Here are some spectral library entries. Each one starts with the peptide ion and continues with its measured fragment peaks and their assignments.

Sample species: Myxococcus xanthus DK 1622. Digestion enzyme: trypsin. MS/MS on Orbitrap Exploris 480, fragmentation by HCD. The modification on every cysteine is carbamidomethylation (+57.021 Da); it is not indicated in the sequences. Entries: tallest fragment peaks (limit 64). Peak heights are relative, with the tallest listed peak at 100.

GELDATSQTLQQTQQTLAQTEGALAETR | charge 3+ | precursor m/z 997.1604
• (276.166 31) [y2]
• (300.154 10) [b3]
• (325.187 10)
• (340.159 6)
• (341.144 9)
• (358.167 10)
• (373.135 6)
• (405.208 20) [y3]
• (415.181 7) [b4]
• (476.246 33) [y4]
• (486.223 19) [b5]
• (529.266 8) [y10-18^2]
• (569.259 8) [b6-18]
• (587.267 21) [b6]
• (589.333 26) [y5]
• (590.328 9)
• (656.292 7) [b7-18]
• (660.366 12) [y6]
• (717.390 65) [y7]
• (719.387 6)
• (769.387 6)
• (784.357 9) [b8-18]
• (802.366 13) [b8]
• (828.416 11) [y8-18]
• (835.400 8)
• (846.432 47) [y8]
• (848.407 13)
• (856.901 9)
• (857.413 15)
• (865.909 13)
• (882.440 6)
• (885.391 13) [b9-18]
• (903.413 12) [b9]
• (905.434 8)
• (911.454 7)
• (913.950 7)
• (929.461 8) [y9-18]
• (947.481 67) [y9]
• (978.489 7) [y18-18^2]
• (979.479 7)
• (980.469 7)
• (988.478 7)
• (999.481 9)
• (1016.485 15) [b10]
• (1017.501 7)
• (1057.523 14) [y10-18]
• (1058.514 15) [y10-17]
• (1075.539 62) [y10]
• (1111.529 7)
• (1126.541 8) [b11-18]
• (1127.529 9) [b11-17]
• (1128.556 12) [y11-18]
• (1129.546 10) [y11-17]
• (1144.544 15) [b11]
• (1146.574 100) [y11]
• (1242.626 7) [y12-17]
• (1259.655 24) [y12]
• (1272.621 12) [b12]
• (1342.712 6) [y13-18]
• (1360.704 21) [y13]
• (1373.642 7) [b13]
• (1488.772 12) [y14]
• (1501.682 7)
• (1668.729 7)
Confidence: 99%

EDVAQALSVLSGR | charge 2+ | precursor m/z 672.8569
• (254.149 12)
• (261.127 2)
• (271.141 4) [internal AQA]
• (272.163 2)
• (280.130 3)
• (286.141 3) [internal DVA]
• (294.181 3)
• (298.140 17)
• (299.175 5)
• (313.188 4) [internal QAL]
• (319.172 21) [y3]
• (326.135 25) [b3-18]
• (329.192 3)
• (344.145 33) [b3]
• (369.178 4)
• (370.209 3) [internal VAQA]
• (387.187 3) [a4]
• (397.171 15) [b4-18]
• (414.196 5) [internal DVAQ]
• (415.180 14) [b4]
• (432.260 24) [y4]
• (444.176 3)
• (456.768 7) [y9-18^2]
• (485.240 2)
• (492.779 2) [y10-17^2]
• (500.793 3)
• (501.288 6) [y10^2]
• (514.762 19)
• (524.272 4)
• (525.229 9) [b5-18]
• (526.223 4)
• (531.324 20) [y5]
• (543.238 7) [b5]
• (586.286 3) [a6]
• (588.300 3)
• (596.267 15) [b6-18]
• (597.261 4)
• (614.276 13) [b6]
• (615.293 3)
• (618.357 74) [y6]
• (667.361 3)
• (710.376 4)
• (715.391 3)
• (727.363 3) [b7]
• (731.441 73) [y7]
• (735.418 3)
• (784.471 3) [y8-18]
• (802.479 100) [y8]
• (844.435 3)
• (912.535 3)
• (913.510 12) [y9-17]
• (930.537 63) [y9]
• (984.559 7)
• (985.544 4)
• (988.530 2)
• (999.583 2)
• (1000.575 7)
• (1001.574 76) [y10]
• (1028.516 17)
• (1032.588 7)
• (1083.554 4)
• (1100.636 7) [y11]
• (1103.628 5)
• (1232.598 3)
Confidence: 99%

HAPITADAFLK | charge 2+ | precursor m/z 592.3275
• (260.197 6) [y2]
• (272.161 2)
• (294.181 2) [internal PIT-18]
• (312.193 2) [internal PIT]
• (315.209 2)
• (316.167 2)
• (325.187 2)
• (333.193 7)
• (343.198 3)
• (346.202 2)
• (351.214 4)
• (363.718 2)
• (364.218 4)
• (379.210 6)
• (383.226 2) [internal APIT]
• (389.199 2) [b8^2]
• (407.269 3) [y3]
• (471.263 7)
• (478.303 9) [y4]
• (480.244 2)
• (488.283 4) [y9^2]
• (492.294 4)
• (498.256 6) [internal PITAD]
• (506.222 2)
• (506.783 5)
• (523.796 2) [y10^2]
• (527.265 2)
• (530.304 2)
• (542.307 3)
• (551.280 2)
• (569.294 4) [internal PITADA]
• (583.325 3) [precursor-18^2]
• (590.330 2)
• (658.308 2)
• (664.366 3) [y6]
• (688.364 2)
• (691.377 8)
• (698.348 2)
• (706.350 4) [b7]
• (716.361 6)
• (726.427 15)
• (727.429 22)
• (733.396 3)
• (734.378 2)
• (751.413 2)
• (757.375 4)
• (765.414 9) [y7]
• (777.390 6) [b8]
• (801.445 2)
• (804.463 7)
• (829.446 5)
• (832.468 4)
• (850.480 2)
• (878.497 3) [y8]
• (897.532 3)
• (924.459 8) [b9]
• (941.520 2)
• (957.543 2) [y9-18]
• (975.551 100) [y9]
• (998.587 4)
• (1012.565 2)
• (1037.547 4) [b10]
• (1046.589 10) [y10]
• (1069.629 2)
Confidence: 99%

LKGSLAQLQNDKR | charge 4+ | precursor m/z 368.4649
• (263.659 18)
• (266.125 6)
• (271.687 22)
• (272.172 16)
• (272.473 8)
• (281.051 59)
• (293.222 9)
• (295.162 20)
• (299.062 96)
• (301.151 13)
• (303.214 77) [y2]
• (308.170 7) [y11^4]
• (320.201 10)
• (321.671 13) [y5-18^2]
• (322.160 30) [y5-17^2]
• (329.192 20)
• (330.675 14) [y5^2]
• (353.183 8)
• (354.694 25)
• (358.242 7)
• (359.729 6)
• (362.670 8)
• (363.197 8)
• (386.212 21)
• (387.217 46) [y6^2]
• (389.252 13)
• (403.221 16)
• (408.207 25)
• (411.225 17)
• (414.238 11)
• (415.224 12)
• (422.211 8)
• (434.222 9)
• (439.733 37)
• (442.241 36) [y7-18^2]
• (442.734 100) [y7-17^2]
• (443.729 26)
• (447.917 6)
• (451.245 16) [y7^2]
• (451.747 18) [y7^2 13C]
• (458.736 34)
• (469.247 23)
• (471.336 6)
• (485.281 16)
• (486.765 19) [y8^2]
• (496.274 32)
• (499.328 22) [b5]
• (502.275 8)
• (507.772 14)
• (515.259 6) [y4-17]
• (526.310 31)
• (532.286 34) [y4]
• (565.290 32)
• (571.327 9)
• (581.274 12)
• (582.265 7)
• (613.349 9)
• (639.396 9)
• (643.317 14) [y5-17]
• (660.342 39) [y5]
• (684.375 21)
• (724.338 9)
• (773.431 15) [y6]
• (789.403 7)
Confidence: 99%

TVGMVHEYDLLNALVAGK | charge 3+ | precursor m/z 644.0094
• (267.109 6) [internal HE]
• (272.165 5)
• (275.171 38) [y3]
• (278.161 6)
• (299.172 6) [internal LNA]
• (374.239 25) [y4]
• (378.232 6)
• (397.205 9)
• (398.241 6) [internal NALV]
• (415.243 7)
• (425.197 16) [internal GMVH]
• (445.224 5)
• (452.260 5)
• (487.324 15) [y5]
• (544.325 6)
• (554.245 15)
• (558.362 20) [y6]
• (559.260 5)
• (564.764 6)
• (571.278 5)
• (622.297 13)
• (625.328 7)
• (626.351 7)
• (635.341 7)
• (672.404 52) [y7]
• (683.369 6)
• (717.297 7)
• (721.887 32) [y13^2]
• (728.866 5)
• (747.432 6)
• (754.345 6)
• (757.467 6)
• (771.413 10) [y14^2]
• (785.490 19) [y8]
• (801.474 7)
• (804.489 5)
• (818.482 11)
• (826.893 6)
• (832.330 19)
• (856.943 17) [y16-17^2]
• (858.399 5)
• (865.455 100) [y16^2]
• (914.536 6)
• (914.987 9) [y17^2]
• (931.571 7)
• (945.421 16)
• (1014.612 6)
• (1032.438 34) [b9]
• (1058.518 9)
• (1145.528 34) [b10]
• (1147.571 8)
• (1159.573 6)
• (1176.670 18) [y11]
• (1177.648 11)
• (1244.596 9)
• (1305.716 18) [y12]
• (1443.747 9)
• (1455.755 7)
Confidence: 99%

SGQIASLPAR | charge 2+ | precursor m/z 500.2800
• (254.152 4)
• (257.199 5)
• (267.150 4)
• (273.119 37) [b3]
• (275.208 11)
• (283.144 10)
• (285.157 14)
• (293.171 8)
• (316.115 17)
• (326.184 7) [y3-17]
• (343.210 18) [y3]
• (344.153 7)
• (358.212 5) [a4]
• (359.243 5)
• (364.167 4)
• (369.179 5) [b4-17]
• (375.240 6)
• (386.207 5) [b4]
• (387.185 7)
• (390.237 4)
• (398.243 5)
• (419.253 8) [y8-18^2]
• (435.202 8)
• (443.775 7)
• (456.300 8)
• (464.258 15)
• (482.279 6)
• (483.260 6)
• (488.299 4)
• (489.304 7)
• (504.276 11)
• (539.289 5)
• (543.325 38) [y5]
• (548.287 9)
• (585.336 77)
• (602.387 14)
• (605.324 33)
• (614.362 76) [y6]
• (618.293 7)
• (621.315 11)
• (621.836 7)
• (636.367 5)
• (656.852 11)
• (657.358 11) [b7]
• (684.404 15)
• (689.360 15)
• (703.346 5)
• (715.467 4)
• (716.432 4)
• (722.345 9)
• (723.359 4)
• (727.446 37) [y7]
• (750.381 6)
• (768.389 100)
• (769.408 5)
• (813.448 5)
• (814.444 6)
• (829.512 7)
• (830.457 11)
• (832.377 7)
• (869.519 4)
• (886.537 22)
• (899.429 8)
• (1015.522 13)
Confidence: 90%